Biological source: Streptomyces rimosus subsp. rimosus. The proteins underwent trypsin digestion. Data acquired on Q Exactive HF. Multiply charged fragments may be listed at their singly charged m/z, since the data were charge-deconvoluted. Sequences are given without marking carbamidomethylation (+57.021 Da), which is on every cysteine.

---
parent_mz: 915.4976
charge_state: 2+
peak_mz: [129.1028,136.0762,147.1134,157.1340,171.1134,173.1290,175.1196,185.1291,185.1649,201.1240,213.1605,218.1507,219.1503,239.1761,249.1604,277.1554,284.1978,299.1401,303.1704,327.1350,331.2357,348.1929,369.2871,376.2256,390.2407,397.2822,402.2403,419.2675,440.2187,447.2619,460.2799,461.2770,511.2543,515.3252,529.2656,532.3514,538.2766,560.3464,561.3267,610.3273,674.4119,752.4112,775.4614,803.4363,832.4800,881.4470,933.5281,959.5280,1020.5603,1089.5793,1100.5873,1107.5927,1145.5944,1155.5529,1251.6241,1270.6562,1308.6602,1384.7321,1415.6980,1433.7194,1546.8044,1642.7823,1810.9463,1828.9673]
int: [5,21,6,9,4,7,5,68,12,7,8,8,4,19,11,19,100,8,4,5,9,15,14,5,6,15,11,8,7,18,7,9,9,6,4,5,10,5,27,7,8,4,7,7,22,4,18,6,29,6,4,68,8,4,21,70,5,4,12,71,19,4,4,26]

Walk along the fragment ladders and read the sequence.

Since the precursor at m/z 915.4976 has charge 2+, its neutral mass is 1828.981 Da.

y series from the C-terminal end, starting value H2O + H+ (19.018):
y1 147.1134: +128.0956 = K
y2 218.1507: +71.0373 = A
y3 331.2357: +113.0850 = L/I
y4 460.2799: +129.0442 = E
y5 561.3267: +101.0468 = T
y6 674.4119: +113.0852 = L/I
y7 775.4614: +101.0495 = T
y8 832.4800: +57.0186 = G
y9 933.5281: +101.0481 = T
y10 1020.5603: +87.0322 = S
y11 1107.5927: +87.0324 = S
y12 1270.6562: +163.0635 = Y
y13 1433.7194: +163.0632 = Y
y14 1546.8044: +113.0850 = L/I
Step from the last y ion to MH+: 283.18 = an unresolved gap

From a start of one proton (1.007), the b ions read from the N-terminal end:
b2 185.1291: +184.1218 = a gap, perhaps A + L/I
b3 284.1978: +99.0687 = V
b4 397.2822: +113.0844 = L/I
b5 560.3464: +163.0642 = Y

Putting the steps together: [184.1218 Da]VLYYSSTGTLTELAK. This is not a full sequence. L is written for L/I.

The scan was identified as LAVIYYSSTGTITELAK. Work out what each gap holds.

184.1218 Da is LA, whose residues add up to 184.121.
Whole peptide: calculated 1828.982 Da, measured 1828.981.

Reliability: near certain, 99%
Assigned peaks: 129.10 y1-H2O, 136.08 imm. Y, 147.11 y1, 157.13 a2, 171.11 int. AV, 185.13 b2, 185.16 int. VI-CO, 201.12 y2-NH3, 213.16 int. VI, 218.15 y2, 249.16 int. IY-CO, 277.16 int. IY, 284.20 b3, 299.14 int. YY-CO, 327.14 int. YY, 331.24 y3, 369.29 a4, 376.23 int. VIY, 397.28 b4, 440.22 int. IYY, 447.26 int. AVIY, 460.28 y4, 532.35 a5, 560.35 b5, 561.33 y5, 674.41 y6, 775.46 y7, 832.48 y8, 933.53 y9, 1020.56 y10, 1089.58 y11-H2O, 1107.59 y11, 1270.66 y12, 1415.70 y13-H2O, 1433.72 y13, 1546.80 y14